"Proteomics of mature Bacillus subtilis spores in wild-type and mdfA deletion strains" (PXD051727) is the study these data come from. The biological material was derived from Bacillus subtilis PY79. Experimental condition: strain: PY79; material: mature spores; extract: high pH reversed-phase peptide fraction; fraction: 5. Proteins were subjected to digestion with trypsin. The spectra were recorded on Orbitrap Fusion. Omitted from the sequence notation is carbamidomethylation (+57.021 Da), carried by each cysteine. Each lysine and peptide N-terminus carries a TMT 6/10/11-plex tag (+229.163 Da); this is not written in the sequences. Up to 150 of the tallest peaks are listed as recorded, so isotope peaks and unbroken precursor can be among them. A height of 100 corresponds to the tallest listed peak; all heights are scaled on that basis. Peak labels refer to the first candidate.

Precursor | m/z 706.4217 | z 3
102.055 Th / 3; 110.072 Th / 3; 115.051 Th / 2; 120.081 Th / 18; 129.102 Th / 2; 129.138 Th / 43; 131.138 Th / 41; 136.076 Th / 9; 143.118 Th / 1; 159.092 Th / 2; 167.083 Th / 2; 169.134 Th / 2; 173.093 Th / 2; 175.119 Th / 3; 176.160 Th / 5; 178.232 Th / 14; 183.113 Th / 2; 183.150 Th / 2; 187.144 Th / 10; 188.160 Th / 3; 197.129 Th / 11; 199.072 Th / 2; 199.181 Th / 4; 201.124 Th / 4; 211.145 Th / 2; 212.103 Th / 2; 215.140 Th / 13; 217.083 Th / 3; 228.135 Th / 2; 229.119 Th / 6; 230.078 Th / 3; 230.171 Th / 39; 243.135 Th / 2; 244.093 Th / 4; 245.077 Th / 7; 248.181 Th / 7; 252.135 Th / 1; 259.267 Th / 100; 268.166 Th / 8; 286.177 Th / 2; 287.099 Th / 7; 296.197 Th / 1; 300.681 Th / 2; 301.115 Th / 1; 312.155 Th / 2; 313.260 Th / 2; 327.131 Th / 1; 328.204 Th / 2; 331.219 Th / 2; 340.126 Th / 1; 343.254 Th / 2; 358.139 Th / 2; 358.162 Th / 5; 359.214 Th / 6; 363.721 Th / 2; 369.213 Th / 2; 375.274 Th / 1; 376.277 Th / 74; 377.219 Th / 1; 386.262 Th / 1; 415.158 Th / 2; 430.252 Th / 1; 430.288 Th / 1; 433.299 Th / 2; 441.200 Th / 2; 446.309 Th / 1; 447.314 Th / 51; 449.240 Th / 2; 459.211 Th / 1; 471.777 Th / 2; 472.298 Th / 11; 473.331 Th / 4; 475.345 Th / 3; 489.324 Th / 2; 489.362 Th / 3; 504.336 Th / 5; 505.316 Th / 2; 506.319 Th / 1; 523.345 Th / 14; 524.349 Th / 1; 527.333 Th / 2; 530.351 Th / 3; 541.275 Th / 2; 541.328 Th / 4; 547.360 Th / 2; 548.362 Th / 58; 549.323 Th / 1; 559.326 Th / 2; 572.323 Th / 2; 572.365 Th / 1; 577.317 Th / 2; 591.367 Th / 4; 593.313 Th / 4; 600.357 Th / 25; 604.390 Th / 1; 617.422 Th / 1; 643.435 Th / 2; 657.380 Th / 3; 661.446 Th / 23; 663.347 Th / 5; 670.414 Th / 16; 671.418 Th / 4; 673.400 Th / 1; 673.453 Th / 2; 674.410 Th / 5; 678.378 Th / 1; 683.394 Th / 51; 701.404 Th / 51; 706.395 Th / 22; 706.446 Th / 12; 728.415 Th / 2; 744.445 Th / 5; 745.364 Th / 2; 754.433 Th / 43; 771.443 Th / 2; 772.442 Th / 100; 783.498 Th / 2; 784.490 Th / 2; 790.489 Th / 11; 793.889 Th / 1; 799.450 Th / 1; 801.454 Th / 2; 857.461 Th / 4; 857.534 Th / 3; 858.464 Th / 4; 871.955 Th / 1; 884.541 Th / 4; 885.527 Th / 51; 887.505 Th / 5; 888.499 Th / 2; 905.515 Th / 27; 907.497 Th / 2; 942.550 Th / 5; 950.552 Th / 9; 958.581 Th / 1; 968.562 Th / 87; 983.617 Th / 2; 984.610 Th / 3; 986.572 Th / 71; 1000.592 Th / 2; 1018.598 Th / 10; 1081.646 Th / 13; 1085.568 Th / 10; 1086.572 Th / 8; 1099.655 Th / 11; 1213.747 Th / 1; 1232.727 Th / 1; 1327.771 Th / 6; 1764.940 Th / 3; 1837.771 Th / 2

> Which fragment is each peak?
376.277 (y1), 447.314 (y2), 548.362 (y3), 661.446 (y4), 790.489 (y5), 905.515 (y6), 1018.598 (y7), 1232.727 (y9), 549.323 (y13^3), 359.214 (b1), 472.298 (b2), 600.357 (b3), 701.404 (b4), 772.442 (b5), 885.527 (b6), 986.572 (b7), 1099.655 (b8), 1327.771 (b10), 430.288 (y2-NH3), 530.351 (y3-H2O), 643.435 (y4-H2O), 887.505 (y6-H2O), 1000.592 (y7-H2O), 683.394 (b4-H2O), 754.433 (b5-H2O), 968.562 (b7-H2O), 1081.646 (b8-H2O), 331.219 (a1), 572.365 (a3), 744.445 (a5), 857.534 (a6), 958.581 (a7), 173.093 (TA internal), 187.144 (IT-CO internal), 197.129 (IT-H2O internal), 201.124 (ID-CO internal), 215.140 (IT internal), 217.083 (DE-CO internal), 229.119 (ID internal), 243.135 (EL internal), 245.077 (DE internal), 268.166 (TAI-H2O internal), 286.177 (TAI internal), 358.162 (IDE internal), 459.211 (DELT internal), 102.055 (imm(E)), 230.171 (tag ion), 129.138 (reporter), 131.138 (reporter)

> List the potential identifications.
  ELQTAITLIDELTAK | 0.99